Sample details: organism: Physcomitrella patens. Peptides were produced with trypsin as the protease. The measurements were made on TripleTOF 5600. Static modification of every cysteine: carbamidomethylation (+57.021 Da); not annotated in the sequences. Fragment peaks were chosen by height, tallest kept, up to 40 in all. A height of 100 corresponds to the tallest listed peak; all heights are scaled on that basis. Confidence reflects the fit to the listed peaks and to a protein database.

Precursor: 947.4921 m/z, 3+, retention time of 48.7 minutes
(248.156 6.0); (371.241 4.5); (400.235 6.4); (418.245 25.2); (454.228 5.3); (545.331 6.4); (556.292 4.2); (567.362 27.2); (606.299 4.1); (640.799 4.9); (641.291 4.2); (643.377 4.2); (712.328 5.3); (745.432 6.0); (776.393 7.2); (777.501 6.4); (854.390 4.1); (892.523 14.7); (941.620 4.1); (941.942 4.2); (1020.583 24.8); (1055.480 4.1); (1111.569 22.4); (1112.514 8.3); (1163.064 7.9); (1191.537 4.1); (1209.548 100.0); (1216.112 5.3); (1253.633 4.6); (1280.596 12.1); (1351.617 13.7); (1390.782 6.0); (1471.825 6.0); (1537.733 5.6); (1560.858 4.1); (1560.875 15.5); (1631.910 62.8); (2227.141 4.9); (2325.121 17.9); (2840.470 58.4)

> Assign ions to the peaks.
[(248.156, "y2"), (371.241, "b3"), (454.228, "int PLDQ"), (545.331, "y5"), (556.292, "y12-H3PO4++"), (567.362, "b5"), (640.799, "y13++"), (643.377, "b12-H2O++"), (712.328, "y6"), (745.432, "b14++"), (777.501, "b7"), (854.390, "y8"), (892.523, "b8"), (1020.583, "b9"), (1055.480, "y10"), (1111.569, "y12-H3PO4"), (1112.514, "y11"), (1191.537, "y12-H2O"), (1209.548, "y12"), (1253.633, "y14-H3PO4"), (1280.596, "y13"), (1351.617, "y14"), (1390.782, "b13"), (1471.825, "b14-H2O"), (1537.733, "y16"), (1560.875, "b15"), (1631.910, "b16"), (2840.470, "precursor")]

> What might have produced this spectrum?
1. RITPVPLDQPSVSVAAPGSNAAS(ph)PTVTK (98%)